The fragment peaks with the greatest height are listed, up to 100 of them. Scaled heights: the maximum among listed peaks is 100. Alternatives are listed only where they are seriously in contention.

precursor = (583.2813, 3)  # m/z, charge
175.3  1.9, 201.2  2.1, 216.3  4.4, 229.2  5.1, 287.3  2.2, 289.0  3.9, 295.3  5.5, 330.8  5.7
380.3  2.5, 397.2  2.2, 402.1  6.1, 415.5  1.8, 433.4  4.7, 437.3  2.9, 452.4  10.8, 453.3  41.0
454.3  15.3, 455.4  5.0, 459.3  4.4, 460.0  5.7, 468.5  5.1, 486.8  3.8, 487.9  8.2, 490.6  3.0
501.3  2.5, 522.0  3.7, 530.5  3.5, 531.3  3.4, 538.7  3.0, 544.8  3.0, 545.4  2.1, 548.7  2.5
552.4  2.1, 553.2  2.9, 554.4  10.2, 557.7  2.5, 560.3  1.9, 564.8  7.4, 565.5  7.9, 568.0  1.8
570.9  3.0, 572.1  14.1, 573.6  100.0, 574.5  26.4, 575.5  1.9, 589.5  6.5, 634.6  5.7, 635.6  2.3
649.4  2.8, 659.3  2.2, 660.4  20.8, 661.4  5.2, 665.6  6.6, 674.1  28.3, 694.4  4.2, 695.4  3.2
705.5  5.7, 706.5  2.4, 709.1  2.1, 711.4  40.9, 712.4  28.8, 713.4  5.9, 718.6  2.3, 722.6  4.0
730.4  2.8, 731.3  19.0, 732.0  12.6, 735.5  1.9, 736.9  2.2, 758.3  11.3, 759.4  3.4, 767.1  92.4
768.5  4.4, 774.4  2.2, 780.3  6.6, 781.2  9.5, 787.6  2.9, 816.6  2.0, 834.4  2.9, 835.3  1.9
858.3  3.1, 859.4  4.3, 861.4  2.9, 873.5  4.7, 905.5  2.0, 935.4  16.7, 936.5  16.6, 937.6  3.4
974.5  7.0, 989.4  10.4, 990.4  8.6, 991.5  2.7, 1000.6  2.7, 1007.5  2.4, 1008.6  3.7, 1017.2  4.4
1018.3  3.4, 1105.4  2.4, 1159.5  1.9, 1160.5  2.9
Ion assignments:
* 452.4 = y3 +YNR
* 660.4 = y5 +AH
* 873.5 = y7 +NV
* 437.3 = y7^2+
* 974.5 = y8 +T
* 487.9 = y8^2+
* 1160.5 = y9 +W
* 674.1 = y10^2+ +W
* 731.3 = y11^2+ +D
* 767.1 = y12^2+ +A
* 554.4 = y13^3+ +K
* 216.3 = b2 +SK
* 287.3 = b3 +A
* 402.1 = b4 +D
* 774.4 = b6 +WW
* 989.4 = b8 +TN
* 1159.5 = b10 +VA
* 758.3 = y12-H2O^2+ or y12-NH3^2+
* 661.4 = y5 iso1
Peptide candidates:
1) SKADWWTNVAHYNR (confidence 99%)
Modifications: none | Calculated mass: 1746.8227 Da | Precursor error: -0.3 ppm | Explained intensity: 30% | Backbone bonds with an ion: 11 of 13 | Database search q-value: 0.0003

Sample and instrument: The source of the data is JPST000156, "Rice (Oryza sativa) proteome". Sample: Oryza sativa. The sample: material: undifferentiated cultured cells; extract: tryptic digest. Enzymatic digestion was performed using trypsin. The peptides were measured on LTQ Orbitrap. Expect fragment mass errors of up to 0.5 m/z.